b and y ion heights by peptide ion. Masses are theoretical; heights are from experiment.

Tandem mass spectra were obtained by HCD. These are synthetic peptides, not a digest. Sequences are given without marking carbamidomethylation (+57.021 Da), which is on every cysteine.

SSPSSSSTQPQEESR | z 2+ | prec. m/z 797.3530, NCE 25
175.071 (1) (b2)
175.119 (1) (y1)
262.151 (3) (y2)
272.124 (1) (b3)
359.156 (2) (b4)
391.194 (2) (y3)
446.188 (2) (b5)
520.236 (2) (y4)
533.220 (1) (b6)
618.279 (1) (y11(2+))
620.252 (1) (b7)
648.295 (1) (y5)
661.795 (1) (y12(2+))
710.321 (100) (y13(2+))
721.300 (1) (b8)
745.348 (38) (y6)
753.837 (2) (y14(2+))
849.358 (9) (b9)
873.406 (6) (y7)
974.454 (6) (y8)
1061.486 (8) (y9)
1074.470 (1) (b11)
1148.518 (7) (y10)
1203.512 (1) (b12)
1235.550 (5) (y11)
1322.582 (2) (y12)
1332.555 (1) (b13)
1419.635 (2) (y13)

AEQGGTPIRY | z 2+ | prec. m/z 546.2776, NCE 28
182.081 (3) (y1)
201.087 (36) (b2)
325.187 (1) (y5(2+))
329.146 (15) (b3)
338.182 (13) (y2)
386.167 (5) (b4)
443.188 (2) (b5)
446.238 (25) (y8(2+))
451.266 (1) (y3)
455.741 (2) (b9(2+))
510.759 (2) (y9(2+))
544.236 (5) (b6)
548.319 (71) (y4)
649.367 (10) (y5)
706.388 (24) (y6)
754.373 (1) (b8)
763.410 (100) (y7)
891.468 (46) (y8)
910.474 (2) (b9)

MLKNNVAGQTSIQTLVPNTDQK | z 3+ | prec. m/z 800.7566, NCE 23
147.113 (5) (y1)
275.171 (4) (y2)
572.793 (5) (b11(2+))
693.364 (10) (b13(2+))
700.381 (10) (b6)
702.342 (100) (y6)
743.888 (7) (b14(2+))
771.418 (8) (b7)
801.410 (49) (y7)
849.964 (20) (b16(2+))
914.494 (16) (y8)
956.498 (6) (b9)
1015.542 (25) (y9)
1057.546 (8) (b10)
1127.578 (4) (b21(2+))
1143.600 (19) (y10)
1144.578 (9) (b11)
1257.662 (8) (b12)

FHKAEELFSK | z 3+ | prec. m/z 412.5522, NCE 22
147.113 (12) (y1)
191.110 (2) (y3(2+))
234.145 (14) (y2)
242.637 (2) (b4(2+))
247.652 (4) (y4(2+))
285.135 (18) (b2)
307.158 (6) (b5(2+))
312.174 (1) (y5(2+))
371.680 (10) (b6(2+))
381.213 (28) (y3)
428.222 (18) (b7(2+))
476.261 (39) (y8(2+))
484.267 (3) (b4)
494.297 (18) (y4)
501.756 (12) (b8(2+))
544.790 (100) (y9(2+))
613.309 (3) (b5)
623.340 (11) (y5)
742.352 (5) (b6)
752.383 (2) (y6)
823.420 (6) (y7)
855.436 (5) (b7)
951.515 (1) (y8)

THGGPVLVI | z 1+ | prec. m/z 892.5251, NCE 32
239.114 (87) (b2)
296.135 (38) (b3)
353.157 (52) (b4)
549.278 (93) (b6)
662.362 (100) (b7)
761.430 (67) (b8)
791.477 (15) (y8)

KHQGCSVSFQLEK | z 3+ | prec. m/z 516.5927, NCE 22
147.113 (8) (y1)
266.161 (6) (b2)
276.155 (4) (y2)
306.140 (9) (b5(2+))
332.687 (3) (y5(2+))
349.656 (16) (b6(2+))
376.203 (17) (y6(2+))
389.239 (6) (y3)
394.220 (4) (b3)
399.190 (59) (b7(2+))
425.737 (4) (y7(2+))
442.706 (17) (b8(2+))
469.253 (2) (y8(2+))
549.268 (1) (y9(2+))
577.779 (2) (y10(2+))
580.269 (8) (b10(2+))
611.272 (4) (b5)
636.811 (9) (b11(2+))
641.808 (7) (y11(2+))
664.366 (22) (y5)
698.304 (9) (b6)
701.333 (12) (b12(2+))
710.338 (3) (y12(2+))
751.398 (100) (y6)
797.372 (8) (b7)
850.467 (10) (y7)
884.404 (1) (b8)
937.499 (9) (y8)

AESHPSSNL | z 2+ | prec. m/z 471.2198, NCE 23
132.102 (33) (y1)
201.087 (30) (b2)
246.145 (9) (y2)
405.672 (23) (b8(2+))
425.178 (15) (b4)
517.262 (16) (y5)
609.263 (4) (b6)
654.321 (3) (y6)
696.295 (17) (b7)
741.353 (37) (y7)
810.338 (100) (b8)

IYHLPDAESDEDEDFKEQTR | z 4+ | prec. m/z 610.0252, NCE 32
175.119 (6) (y1)
276.167 (10) (y2)
277.155 (1) (b2)
312.679 (1) (b5(2+))
331.185 (5) (y5(2+))
370.192 (14) (b6(2+))
404.225 (16) (y3)
404.719 (24) (y6(2+))
405.711 (6) (b7(2+))
414.214 (71) (b3)
462.233 (9) (y7(2+))
470.232 (5) (b8(2+))
500.215 (2) (y12(3+))
513.748 (1) (b9(2+))
526.754 (19) (y8(2+))
527.298 (38) (b4)
533.268 (39) (y4)
584.267 (40) (y9(2+))
605.250 (2) (y15(3+))
637.601 (2) (y16(3+))
648.789 (47) (y10(2+))
661.363 (23) (y5)
706.302 (48) (y11(2+))
739.377 (18) (b6)
749.818 (100) (y12(2+))
808.431 (24) (y6)
810.414 (33) (b7)
814.340 (12) (y13(2+))
815.331 (5) (b14(2+))
849.858 (6) (y14(2+))
907.372 (3) (y15(2+))
923.458 (19) (y7)
939.457 (11) (b8)
955.898 (6) (y16(2+))
1012.440 (2) (y17(2+))
1026.489 (1) (b9)
1052.501 (9) (y8)
1141.516 (1) (b10)
1167.528 (8) (y9)
1296.570 (3) (y10)
1498.629 (1) (y12)

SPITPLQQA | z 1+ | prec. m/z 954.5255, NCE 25
185.092 (1) (b2)
218.114 (1) (y2)
298.176 (2) (b3)
346.172 (5) (y3)
399.224 (11) (b4)
459.256 (1) (y4)
496.277 (2) (b5)
556.309 (100) (y5)
609.361 (10) (b6)
657.357 (26) (y6)
737.419 (19) (b7)
770.441 (1) (y7)
865.478 (17) (b8)
867.493 (2) (y8)

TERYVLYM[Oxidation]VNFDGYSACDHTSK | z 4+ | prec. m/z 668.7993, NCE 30
147.113 (29) (y1)
234.145 (8) (y2)
335.193 (9) (y3)
463.243 (10) (b7(2+))
472.251 (25) (y4)
536.760 (13) (b8(2+))
550.262 (8) (b4)
563.235 (30) (y10(2+))
587.278 (8) (y5)
620.749 (28) (y11(2+))
649.330 (59) (b5)
694.283 (29) (y12(2+))
751.304 (33) (y13(2+))
762.414 (100) (b6)
800.838 (29) (y14(2+))
818.346 (27) (y7)
905.378 (68) (y8)
925.478 (63) (b7)
1072.513 (29) (b8)
1125.463 (22) (y10)
1240.490 (28) (y11)

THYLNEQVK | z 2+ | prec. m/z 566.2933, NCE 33
147.113 (62) (y1)
239.114 (100) (b2)
246.181 (8) (y2)
379.677 (7) (b6(2+))
402.177 (31) (b3)
503.282 (6) (y4)
515.261 (5) (b4)
515.769 (48) (y8(2+))
617.325 (15) (y5)
730.409 (38) (y6)
893.473 (82) (y7)
985.474 (4) (b8)

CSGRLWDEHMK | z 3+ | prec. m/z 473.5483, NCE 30
147.113 (44) (y1)
208.110 (2) (y3(2+))
231.100 (10) (b4(2+))
248.070 (5) (b2)
272.631 (3) (y4(2+))
278.153 (28) (y2)
415.212 (23) (y3)
438.195 (6) (b7(2+))
461.193 (6) (b4)
502.716 (2) (b8(2+))
544.255 (20) (y4)
571.246 (12) (b9(2+))
574.277 (6) (b5)
586.287 (56) (y9(2+))
629.803 (100) (y10(2+))
659.282 (34) (y5)
845.361 (10) (y6)
875.383 (9) (b7)
958.445 (3) (y7)
1004.425 (15) (b8)